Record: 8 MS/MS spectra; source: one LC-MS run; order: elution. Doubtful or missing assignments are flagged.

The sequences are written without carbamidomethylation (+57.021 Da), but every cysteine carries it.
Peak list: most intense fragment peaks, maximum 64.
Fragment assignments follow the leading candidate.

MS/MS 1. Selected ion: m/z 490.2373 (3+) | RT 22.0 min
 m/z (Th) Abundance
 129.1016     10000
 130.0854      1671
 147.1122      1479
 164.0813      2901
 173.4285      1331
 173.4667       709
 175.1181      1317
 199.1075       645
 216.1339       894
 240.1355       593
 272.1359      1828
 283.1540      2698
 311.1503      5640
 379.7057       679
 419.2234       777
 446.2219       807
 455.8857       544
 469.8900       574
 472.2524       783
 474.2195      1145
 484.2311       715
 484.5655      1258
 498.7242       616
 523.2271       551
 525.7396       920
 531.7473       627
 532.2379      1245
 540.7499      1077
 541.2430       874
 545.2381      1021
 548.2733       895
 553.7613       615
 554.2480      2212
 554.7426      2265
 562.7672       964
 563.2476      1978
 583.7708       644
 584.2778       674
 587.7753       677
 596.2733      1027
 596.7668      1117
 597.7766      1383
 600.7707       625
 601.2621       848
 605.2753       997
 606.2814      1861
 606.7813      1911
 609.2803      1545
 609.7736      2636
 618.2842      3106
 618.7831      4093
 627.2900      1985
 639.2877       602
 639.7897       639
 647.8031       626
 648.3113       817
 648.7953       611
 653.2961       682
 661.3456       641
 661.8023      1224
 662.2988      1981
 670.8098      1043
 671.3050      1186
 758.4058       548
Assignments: no ion series assigned
Plausible peptides: no reliable match

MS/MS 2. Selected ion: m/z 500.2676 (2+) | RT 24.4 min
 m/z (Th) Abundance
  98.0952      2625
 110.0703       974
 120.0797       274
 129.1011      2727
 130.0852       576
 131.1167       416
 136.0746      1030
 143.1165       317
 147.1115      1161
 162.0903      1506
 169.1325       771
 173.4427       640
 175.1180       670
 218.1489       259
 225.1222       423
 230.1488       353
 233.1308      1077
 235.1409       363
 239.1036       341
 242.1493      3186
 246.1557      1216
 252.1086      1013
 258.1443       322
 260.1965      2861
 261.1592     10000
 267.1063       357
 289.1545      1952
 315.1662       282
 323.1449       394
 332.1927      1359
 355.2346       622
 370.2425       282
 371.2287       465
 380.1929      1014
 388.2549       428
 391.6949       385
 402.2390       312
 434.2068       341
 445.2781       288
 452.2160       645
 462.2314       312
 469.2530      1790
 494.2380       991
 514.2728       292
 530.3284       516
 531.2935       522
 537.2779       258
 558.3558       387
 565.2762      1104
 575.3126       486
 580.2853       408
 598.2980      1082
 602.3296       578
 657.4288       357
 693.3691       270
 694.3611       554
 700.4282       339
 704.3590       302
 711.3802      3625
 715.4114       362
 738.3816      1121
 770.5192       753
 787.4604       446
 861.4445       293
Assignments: 110.07 is immonium H; 129.10 is y1-H2O+; 130.09 is y1-NH3+; 136.07 is immonium Y; 147.11 is y1+; 162.09 is a1+; 218.15 is y2+; 252.11 is int. HN; 261.16 is a2+; 267.11 is int. EH; 289.15 is b2+; 315.17 is y3-NH3+; 323.14 is int. HNA; 332.19 is y3+; 380.19 is int. LEH; 391.69 is b6++; 402.24 is b3+; 469.25 is y4+; 494.24 is int. LEHN; 580.29 is y5-H2O+; 598.30 is y5+; 693.37 is y6-H2O+; 694.36 is y6-NH3+; 711.38 is y6+
Plausible peptides:
1. (+26.02)-YVLEHNAK (0.80)
2. another sequence or form (0.20)

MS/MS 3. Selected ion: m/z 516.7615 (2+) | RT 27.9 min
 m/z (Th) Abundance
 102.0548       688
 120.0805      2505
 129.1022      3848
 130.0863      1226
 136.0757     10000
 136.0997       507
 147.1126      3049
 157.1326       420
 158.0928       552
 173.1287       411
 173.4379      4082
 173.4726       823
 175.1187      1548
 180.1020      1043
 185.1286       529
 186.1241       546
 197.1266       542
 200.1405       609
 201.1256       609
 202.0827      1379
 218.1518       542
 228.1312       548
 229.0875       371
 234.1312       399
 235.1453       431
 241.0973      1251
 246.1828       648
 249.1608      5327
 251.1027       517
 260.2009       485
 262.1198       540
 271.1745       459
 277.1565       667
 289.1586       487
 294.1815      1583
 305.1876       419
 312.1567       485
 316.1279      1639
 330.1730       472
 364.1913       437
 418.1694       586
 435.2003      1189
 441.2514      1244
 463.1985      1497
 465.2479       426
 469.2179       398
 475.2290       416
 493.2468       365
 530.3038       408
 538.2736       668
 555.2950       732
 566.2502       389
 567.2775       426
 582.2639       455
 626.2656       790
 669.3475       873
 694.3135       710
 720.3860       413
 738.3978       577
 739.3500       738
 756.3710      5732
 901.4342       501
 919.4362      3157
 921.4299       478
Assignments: 120.08 is immonium F; 129.10 is y1-H2O+; 130.09 is y1-NH3+; 136.08 is immonium Y; 147.11 is y1+; 202.08 is int. SN; 249.16 is a2+; 251.10 is int. YS; 262.12 is int. NF; 277.16 is b2+; 294.18 is y2+; 316.13 is int. SNN; 364.19 is b3+; 441.25 is y3+; 463.20 is int. SNNF; 538.27 is y4-NH3+; 555.30 is y4+; 669.35 is y5+; 739.35 is b6+; 756.37 is y6+; 901.43 is y7-H2O+; 919.44 is y7+
Plausible peptides:
1. IYSNNFFK (0.99)

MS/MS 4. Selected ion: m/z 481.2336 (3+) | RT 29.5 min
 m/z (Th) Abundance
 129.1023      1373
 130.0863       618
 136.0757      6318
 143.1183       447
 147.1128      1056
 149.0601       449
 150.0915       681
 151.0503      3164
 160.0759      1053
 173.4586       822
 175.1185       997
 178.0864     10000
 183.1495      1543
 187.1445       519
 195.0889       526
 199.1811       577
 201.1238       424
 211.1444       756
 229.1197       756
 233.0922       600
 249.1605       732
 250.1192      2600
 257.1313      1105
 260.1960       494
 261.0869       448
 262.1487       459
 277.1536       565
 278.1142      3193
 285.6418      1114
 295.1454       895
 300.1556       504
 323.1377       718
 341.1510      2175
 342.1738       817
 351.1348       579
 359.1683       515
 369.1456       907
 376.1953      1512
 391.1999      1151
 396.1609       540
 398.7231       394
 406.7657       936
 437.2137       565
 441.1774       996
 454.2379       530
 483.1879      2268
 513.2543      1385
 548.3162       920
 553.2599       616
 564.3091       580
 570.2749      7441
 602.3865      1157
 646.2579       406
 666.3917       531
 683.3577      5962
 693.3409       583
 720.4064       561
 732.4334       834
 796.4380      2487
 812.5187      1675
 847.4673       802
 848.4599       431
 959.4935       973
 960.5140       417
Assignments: 136.08 is immonium Y; 175.12 is y1+; 178.09 is a1+; 195.09 is int. GH; 249.16 is int. YL-CO; 250.12 is int. YN-CO; 257.13 is y4++; 262.15 is y2+; 277.15 is int. YL; 278.11 is int. YN; 285.64 is y5++; 341.15 is a2+; 351.13 is b2-H2O+; 359.17 is y3-NH3+; 369.15 is b2+; 376.20 is y3+; 391.20 is int. NYL; 396.16 is int. GHNS; 398.72 is y7++; 441.18 is int. YNY; 483.19 is b3+; 513.25 is y4+; 570.27 is y5+; 646.26 is b4+; 683.36 is y6+; 796.44 is y7+; 959.49 is y8+
Plausible peptides:
1. (+42.01)-YYNYLIGHNSR (0.85)
2. another sequence or form (0.15)

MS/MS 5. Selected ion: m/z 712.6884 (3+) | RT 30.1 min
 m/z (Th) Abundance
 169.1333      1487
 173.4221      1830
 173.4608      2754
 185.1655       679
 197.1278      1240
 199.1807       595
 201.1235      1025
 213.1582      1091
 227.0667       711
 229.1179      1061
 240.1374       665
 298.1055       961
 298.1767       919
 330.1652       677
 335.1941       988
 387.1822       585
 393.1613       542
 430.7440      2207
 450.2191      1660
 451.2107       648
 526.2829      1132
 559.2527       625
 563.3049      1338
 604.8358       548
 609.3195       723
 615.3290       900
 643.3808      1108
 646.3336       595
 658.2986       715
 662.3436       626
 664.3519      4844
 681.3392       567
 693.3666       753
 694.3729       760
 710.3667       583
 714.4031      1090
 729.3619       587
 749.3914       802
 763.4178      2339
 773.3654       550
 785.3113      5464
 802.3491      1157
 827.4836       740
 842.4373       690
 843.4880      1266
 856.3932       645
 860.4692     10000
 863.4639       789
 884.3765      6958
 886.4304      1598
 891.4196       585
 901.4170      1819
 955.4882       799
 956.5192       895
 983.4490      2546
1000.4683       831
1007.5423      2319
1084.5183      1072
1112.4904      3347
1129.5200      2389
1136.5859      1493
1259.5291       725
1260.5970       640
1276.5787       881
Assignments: 169.13 is int. PV-CO; 185.17 is int. IV-CO; 197.13 is int. PV; 201.12 is int. VT; 213.16 is int. IV; 229.12 is int. VE; 298.18 is int. PVT; 330.17 is int. TLD; 335.19 is y3+; 430.74 is y8++; 450.22 is y4+; 451.21 is b8++; 563.30 is y5+; 609.32 is y11-H2O++; 646.33 is y6-H2O+; 664.35 is y6+; 763.42 is y7+; 860.47 is y8+; 884.38 is b8-NH3+; 901.42 is b8+; 983.45 is b9-NH3+; 1000.47 is b9+; 1007.54 is y9+; 1112.49 is b10-NH3+; 1129.52 is b10+; 1136.59 is y10+; 1276.58 is b11+
Plausible peptides:
1. (+27.99)-SDNRTGEIVEFPVTLDTSK (0.50)
2. S(+27.99)DNRTGEIVEFPVTLDTSK (0.20)
3. SDNRT(+27.99)GEIVEFPVTLDTSK (0.10)
4. another sequence or form (0.20)
The doubt is over which residue is modified.

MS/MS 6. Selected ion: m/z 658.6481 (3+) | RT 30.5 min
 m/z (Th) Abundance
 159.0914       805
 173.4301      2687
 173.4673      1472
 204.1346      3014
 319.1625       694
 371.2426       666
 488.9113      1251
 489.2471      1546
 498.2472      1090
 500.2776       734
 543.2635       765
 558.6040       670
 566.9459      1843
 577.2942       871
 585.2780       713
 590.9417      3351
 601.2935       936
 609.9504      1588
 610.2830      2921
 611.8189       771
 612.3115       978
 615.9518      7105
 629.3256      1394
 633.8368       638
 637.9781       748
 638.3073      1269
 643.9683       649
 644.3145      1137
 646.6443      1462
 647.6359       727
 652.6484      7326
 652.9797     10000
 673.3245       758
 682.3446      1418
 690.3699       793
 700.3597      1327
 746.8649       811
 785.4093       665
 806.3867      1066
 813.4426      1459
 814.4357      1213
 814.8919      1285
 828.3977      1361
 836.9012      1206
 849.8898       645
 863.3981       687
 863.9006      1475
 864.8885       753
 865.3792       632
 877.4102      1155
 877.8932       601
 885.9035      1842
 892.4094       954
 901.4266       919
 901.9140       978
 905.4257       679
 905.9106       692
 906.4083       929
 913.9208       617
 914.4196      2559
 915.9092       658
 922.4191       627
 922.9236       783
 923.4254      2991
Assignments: 159.09 is immonium W; 204.13 is y2+; 319.16 is y3+; 371.24 is b3+; 500.28 is b4+; 629.33 is b5+; 652.65 is prec-H2O+++; 652.98 is prec-NH3+++; 682.34 is b6-H2O+; 700.36 is b6+; 746.86 is b12++; 813.44 is b7+; 828.40 is b13++; 885.90 is b14++; 905.43 is b15-H2O++; 905.91 is b15-NH3++; 906.41 is b15-NH3++ isotope; 914.42 is b15++; 922.42 is y15-NH3++; 922.92 is y15-NH3++ isotope
Plausible peptides:
1. LTREEAIWLVNEYDGK + a calcium ion in place of two protons (+37.947 Da) (site open) (0.90)

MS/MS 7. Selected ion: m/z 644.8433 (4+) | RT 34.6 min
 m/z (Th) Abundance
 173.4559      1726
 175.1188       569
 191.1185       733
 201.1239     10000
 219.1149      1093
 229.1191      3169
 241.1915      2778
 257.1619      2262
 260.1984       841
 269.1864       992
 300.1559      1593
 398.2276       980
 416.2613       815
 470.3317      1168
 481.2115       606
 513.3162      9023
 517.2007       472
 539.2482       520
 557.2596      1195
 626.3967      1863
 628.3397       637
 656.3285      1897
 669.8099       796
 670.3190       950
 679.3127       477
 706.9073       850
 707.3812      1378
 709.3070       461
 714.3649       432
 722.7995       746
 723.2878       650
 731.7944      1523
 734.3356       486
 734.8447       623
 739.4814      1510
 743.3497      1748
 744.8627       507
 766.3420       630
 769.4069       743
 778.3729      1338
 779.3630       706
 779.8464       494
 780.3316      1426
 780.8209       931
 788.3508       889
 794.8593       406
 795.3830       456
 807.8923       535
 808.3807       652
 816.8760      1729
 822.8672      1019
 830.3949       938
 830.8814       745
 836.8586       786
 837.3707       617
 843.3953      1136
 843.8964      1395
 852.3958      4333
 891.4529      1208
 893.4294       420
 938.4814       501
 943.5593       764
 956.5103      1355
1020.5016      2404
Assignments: 175.12 is y1+; 257.16 is y5++; 300.16 is int. AN(+0.98)L; 416.26 is y4+; 513.32 is y5+; 539.25 is b6-H2O+; 557.26 is b6+; 626.40 is y6+; 656.33 is b7+; 739.48 is y7+; 769.41 is b8+; 943.56 is y9+
Plausible peptides:
1. AGEAN(+0.98)LVIAGGTESM(+15.99)SGAGFILPGAIR (0.85)
2. another sequence or form (0.15)

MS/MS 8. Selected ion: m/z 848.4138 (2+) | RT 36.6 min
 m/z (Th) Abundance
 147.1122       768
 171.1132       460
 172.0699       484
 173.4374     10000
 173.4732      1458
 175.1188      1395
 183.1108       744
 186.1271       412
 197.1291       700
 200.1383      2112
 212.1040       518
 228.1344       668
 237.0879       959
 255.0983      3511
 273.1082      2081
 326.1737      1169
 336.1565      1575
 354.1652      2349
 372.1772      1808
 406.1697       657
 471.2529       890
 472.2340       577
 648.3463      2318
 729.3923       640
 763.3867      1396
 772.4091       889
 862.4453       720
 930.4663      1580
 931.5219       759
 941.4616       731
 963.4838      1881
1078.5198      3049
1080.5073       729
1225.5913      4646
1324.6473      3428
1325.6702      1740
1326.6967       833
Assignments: 175.12 is y1+; 255.10 is b2-H2O+; 273.11 is b2+; 354.17 is b3-H2O+; 372.18 is b3+; 471.25 is b4+; 648.35 is y5+; 763.39 is y6+; 862.45 is y7+; 963.48 is y8+; 1078.52 is y9+; 1225.59 is y10+; 1324.65 is y11+
Plausible peptides:
1. (+42.01)-ETVVFDTVDWSVTR (0.85)
2. another sequence or form (0.15)

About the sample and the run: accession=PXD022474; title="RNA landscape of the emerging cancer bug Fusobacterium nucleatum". The material is from Fusobacterium nucleatum subsp. nucleatum ATCC 23726. Experimental condition: strain: ATCC 23726. Digest: trypsin. Note that the data were acquired on Orbitrap Fusion with HCD fragmentation.